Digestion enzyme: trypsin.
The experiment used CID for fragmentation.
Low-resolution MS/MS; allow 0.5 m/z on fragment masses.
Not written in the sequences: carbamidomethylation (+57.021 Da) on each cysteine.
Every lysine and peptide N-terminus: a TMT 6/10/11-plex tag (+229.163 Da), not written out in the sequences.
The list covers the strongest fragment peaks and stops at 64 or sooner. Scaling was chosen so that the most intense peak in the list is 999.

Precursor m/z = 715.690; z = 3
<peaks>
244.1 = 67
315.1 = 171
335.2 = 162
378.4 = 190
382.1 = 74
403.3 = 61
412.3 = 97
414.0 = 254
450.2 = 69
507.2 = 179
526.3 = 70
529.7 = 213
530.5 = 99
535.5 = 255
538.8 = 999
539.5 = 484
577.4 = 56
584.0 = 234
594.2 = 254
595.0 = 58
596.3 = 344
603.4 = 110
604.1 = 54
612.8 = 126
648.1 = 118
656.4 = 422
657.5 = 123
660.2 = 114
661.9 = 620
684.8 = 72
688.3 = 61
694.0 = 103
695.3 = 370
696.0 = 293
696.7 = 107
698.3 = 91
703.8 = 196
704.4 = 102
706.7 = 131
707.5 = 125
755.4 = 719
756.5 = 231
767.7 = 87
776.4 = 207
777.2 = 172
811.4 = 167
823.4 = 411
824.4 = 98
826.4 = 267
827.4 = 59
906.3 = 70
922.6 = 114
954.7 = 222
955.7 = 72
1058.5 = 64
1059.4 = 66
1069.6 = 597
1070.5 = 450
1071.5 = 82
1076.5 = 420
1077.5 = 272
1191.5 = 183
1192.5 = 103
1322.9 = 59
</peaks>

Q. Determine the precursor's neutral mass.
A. 2144.048 Da, i.e. (m/z − 1.00728) × 3.

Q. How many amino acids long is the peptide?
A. The peptide is 19 residues long.

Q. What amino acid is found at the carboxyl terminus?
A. Arginine, i.e. R.

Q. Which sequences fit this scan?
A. LGNAAVAQDPGVQTSGDCR [0.99]

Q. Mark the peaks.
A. 335.2 -> y2; 378.4 -> b6(2+); 412.3 -> y7(2+); 414.0 -> b7(2+); 450.2 -> y3; 507.2 -> y4; 526.3 -> b9-H2O(2+); 529.7 -> y10-H2O(2+); 535.5 -> b9(2+); 538.8 -> y10(2+); 584.0 -> b10(2+); 594.2 -> y5; 596.3 -> y11(2+); 603.4 -> b11-H2O(2+); 656.4 -> b5; 657.5 -> b5 M+1; 660.2 -> y12(2+); 661.9 -> b12(2+); 695.3 -> y6; 696.0 -> y13(2+); 755.4 -> b6; 756.5 -> b6 M+1; 776.4 -> b14(2+); 823.4 -> y7; 824.4 -> y7 M+1; 826.4 -> b7; 827.4 -> b7 M+1; 906.3 -> b17(2+); 954.7 -> b8; 955.7 -> b8 M+1; 1058.5 -> y10-H2O; 1059.4 -> y10-NH3; 1069.6 -> b9; 1070.5 -> b9 M+1; 1076.5 -> y10; 1077.5 -> y10 M+1; 1191.5 -> y11; 1192.5 -> y11 M+1; 1322.9 -> b12

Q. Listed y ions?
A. y2, y3, y4, y5, y6, y7, y10, y11, y12 and y13.

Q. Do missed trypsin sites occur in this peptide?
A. None were missed.

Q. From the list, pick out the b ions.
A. b5, b6, b7, b8, b9, b10, b12, b14 and b17.